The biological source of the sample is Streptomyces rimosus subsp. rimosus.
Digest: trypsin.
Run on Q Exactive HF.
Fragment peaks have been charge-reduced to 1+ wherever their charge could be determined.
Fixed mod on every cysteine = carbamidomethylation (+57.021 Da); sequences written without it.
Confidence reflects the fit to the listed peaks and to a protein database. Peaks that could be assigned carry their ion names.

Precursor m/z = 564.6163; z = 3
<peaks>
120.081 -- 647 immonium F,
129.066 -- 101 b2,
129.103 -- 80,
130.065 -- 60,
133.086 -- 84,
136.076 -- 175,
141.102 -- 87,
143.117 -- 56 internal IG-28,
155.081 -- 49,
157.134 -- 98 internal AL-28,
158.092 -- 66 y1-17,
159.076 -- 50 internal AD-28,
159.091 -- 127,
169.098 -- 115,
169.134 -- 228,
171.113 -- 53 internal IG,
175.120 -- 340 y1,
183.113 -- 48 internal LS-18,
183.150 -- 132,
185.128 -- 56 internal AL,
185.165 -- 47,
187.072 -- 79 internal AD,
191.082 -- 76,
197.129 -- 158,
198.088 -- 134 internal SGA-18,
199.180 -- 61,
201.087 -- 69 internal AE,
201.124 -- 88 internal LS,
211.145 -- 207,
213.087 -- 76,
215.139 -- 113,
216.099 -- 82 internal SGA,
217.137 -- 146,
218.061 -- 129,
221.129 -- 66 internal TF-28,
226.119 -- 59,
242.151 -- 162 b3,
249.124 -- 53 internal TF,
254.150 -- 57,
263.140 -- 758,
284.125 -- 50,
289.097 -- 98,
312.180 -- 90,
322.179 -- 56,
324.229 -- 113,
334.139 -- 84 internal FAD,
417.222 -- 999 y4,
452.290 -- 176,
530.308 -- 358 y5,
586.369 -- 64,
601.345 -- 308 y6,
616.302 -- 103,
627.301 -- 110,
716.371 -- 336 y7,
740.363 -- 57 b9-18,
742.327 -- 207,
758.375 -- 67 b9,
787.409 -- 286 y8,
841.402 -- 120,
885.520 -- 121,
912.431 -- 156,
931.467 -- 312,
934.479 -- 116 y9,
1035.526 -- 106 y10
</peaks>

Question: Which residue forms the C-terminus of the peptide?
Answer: The residue is arginine (R).

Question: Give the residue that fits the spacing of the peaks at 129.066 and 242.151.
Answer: The gap comes to 113.085. The residue that fits is leucine or isoleucine (L/I), residue mass 113.084.

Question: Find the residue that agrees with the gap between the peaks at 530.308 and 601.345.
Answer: The step is 71.037; alanine (A) has residue mass 71.037 and matches it.

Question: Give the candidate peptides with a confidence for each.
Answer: GALSGAAETFADAIGQGR
Confidence: 0.99

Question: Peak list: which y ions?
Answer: y1, y4, y5, y6, y7, y8, y9 and y10.

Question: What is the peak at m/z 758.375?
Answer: m/z 758.375 corresponds to b9, i.e. the first 9 residues (GALSGAAET), charge 1+.

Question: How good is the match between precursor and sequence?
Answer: The mass error is -0.2 ppm, as the calculated m/z is 564.6164.